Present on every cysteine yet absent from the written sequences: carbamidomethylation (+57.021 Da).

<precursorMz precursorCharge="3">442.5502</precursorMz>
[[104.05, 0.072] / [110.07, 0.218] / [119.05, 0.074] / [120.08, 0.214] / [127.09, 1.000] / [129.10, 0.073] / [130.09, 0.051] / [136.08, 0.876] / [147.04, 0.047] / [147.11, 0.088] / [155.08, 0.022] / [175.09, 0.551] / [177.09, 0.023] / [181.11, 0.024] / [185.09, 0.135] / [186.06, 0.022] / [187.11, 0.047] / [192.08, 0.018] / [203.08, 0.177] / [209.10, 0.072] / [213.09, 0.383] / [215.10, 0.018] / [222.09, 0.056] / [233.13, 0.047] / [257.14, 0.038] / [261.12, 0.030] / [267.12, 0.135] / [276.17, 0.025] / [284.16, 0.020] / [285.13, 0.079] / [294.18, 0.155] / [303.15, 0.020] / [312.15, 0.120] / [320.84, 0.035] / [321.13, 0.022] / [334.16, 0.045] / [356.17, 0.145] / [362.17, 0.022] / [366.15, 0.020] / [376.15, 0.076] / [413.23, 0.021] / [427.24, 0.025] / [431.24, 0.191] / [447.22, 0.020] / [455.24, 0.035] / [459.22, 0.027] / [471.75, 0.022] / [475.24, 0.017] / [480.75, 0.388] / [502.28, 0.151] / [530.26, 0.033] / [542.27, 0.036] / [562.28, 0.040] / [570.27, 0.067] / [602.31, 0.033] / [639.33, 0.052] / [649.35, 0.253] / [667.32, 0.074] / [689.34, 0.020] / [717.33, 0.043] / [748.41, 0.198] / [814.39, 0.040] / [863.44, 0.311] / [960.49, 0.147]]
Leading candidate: AMYPDVFAHFK - 99%
Mods: none
Elemental formula: C64H88N14O15S
Monoisotopic mass: 1324.6274 Da
Error: +1.0 ppm
Intensity explained: 75%
Bonds covered: 9 of 10
Source protein: Pyruvate carboxylase, mitochondrial (PC, P11498)
Position in protein: 1011-1021
Stretches of unproven order: A1-M2
Peak labels: 147.11 [y1], 294.18 [y2], 431.24 [y3], 502.28 [y4], 649.35 [y5], 748.41 [y6], 863.44 [y7], 960.49 [y8], 480.75 [y8 2+], 320.84 [y8 3+], 562.28 [y9 2+], 203.08 [b2], 366.15 [b3], 129.10 [y1-H2O], 130.09 [y1-NH3], 276.17 [y2-H2O], 471.75 [y8-H2O 2+], 175.09 [a2], 181.11 [int(AH-CO)], 185.09 [int(PD-CO)], 187.11 [int(DV-CO)], 209.10 [int(AH)], 213.09 [int(PD)], 215.10 [int(DV)], 233.13 [int(YP-CO)], 257.14 [int(HF-CO)], 261.12 [int(YP)], 285.13 [int(HF)], 312.15 [int(PDV)], 356.17 [int(FAH)], 362.17 [int(DVF)], 376.15 [int(YPD)], 455.24 [int(VFAH)], 459.22 [int(PDVF)], 530.26 [int(PDVFA)], 667.32 [int(PDVFAH)], 104.05 [Imm-M], 110.07 [Imm-H], 120.08 [Imm-F], 136.08 [Imm-Y]

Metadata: Sample from Homo sapiens. Conditions of this sample: method: Q Exactive, LC-MS/MS. Fragmented using HCD.